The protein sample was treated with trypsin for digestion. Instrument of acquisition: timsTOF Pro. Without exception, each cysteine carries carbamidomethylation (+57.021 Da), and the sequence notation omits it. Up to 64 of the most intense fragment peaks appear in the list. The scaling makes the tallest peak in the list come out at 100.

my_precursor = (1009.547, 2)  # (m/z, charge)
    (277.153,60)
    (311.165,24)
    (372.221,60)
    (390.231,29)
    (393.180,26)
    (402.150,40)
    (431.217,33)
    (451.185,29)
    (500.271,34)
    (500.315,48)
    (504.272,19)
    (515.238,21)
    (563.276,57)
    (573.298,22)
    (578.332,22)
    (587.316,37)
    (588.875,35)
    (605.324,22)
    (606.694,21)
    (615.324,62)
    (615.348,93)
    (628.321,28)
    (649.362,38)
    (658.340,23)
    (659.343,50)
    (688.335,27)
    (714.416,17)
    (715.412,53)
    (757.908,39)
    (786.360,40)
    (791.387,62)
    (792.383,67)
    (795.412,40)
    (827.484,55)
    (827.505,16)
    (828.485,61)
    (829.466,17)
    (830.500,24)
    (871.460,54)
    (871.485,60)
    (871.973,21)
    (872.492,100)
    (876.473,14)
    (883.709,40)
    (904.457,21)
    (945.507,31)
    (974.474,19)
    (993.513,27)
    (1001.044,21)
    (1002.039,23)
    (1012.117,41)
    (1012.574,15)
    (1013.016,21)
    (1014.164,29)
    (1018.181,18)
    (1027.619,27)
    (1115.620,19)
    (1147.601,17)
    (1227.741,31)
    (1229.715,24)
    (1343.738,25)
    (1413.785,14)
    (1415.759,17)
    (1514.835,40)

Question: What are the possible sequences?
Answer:
#1 YIINTADISTVIVDKPQK (0.99)

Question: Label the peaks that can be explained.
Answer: b2 at 277.153 | y3 at 372.221 | b3 at 390.231 | y4 at 500.315 | b4 at 504.272 | b5-H2O at 587.316 | b5 at 605.324 | y5 at 615.348 | b6-H2O at 658.340 | b6-NH3 at 659.343 | y6 at 714.416 | y14++ at 757.908 | b7 at 791.387 | y7 at 827.505 | y16++ at 871.485 | b16++ at 872.492 | a8 at 876.473 | b8 at 904.457 | b9-NH3 at 974.474 | parent-NH3++ at 1001.044 | y9 at 1027.619 | y11 at 1227.741 | y13 at 1413.785 | y14 at 1514.835

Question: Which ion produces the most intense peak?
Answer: The peak at m/z 872.492 is the ion b16++, which here means the first 16 residues (YIINTADISTVIVDKP), charge 2+.

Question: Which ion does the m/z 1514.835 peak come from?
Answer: What appears at m/z 1514.835 is y14, namely the last 14 residues (TADISTVIVDKPQK), charge 1+.

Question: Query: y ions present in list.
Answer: y3, y4, y5, y6, y7, y9, y11, y13, y14 and y16.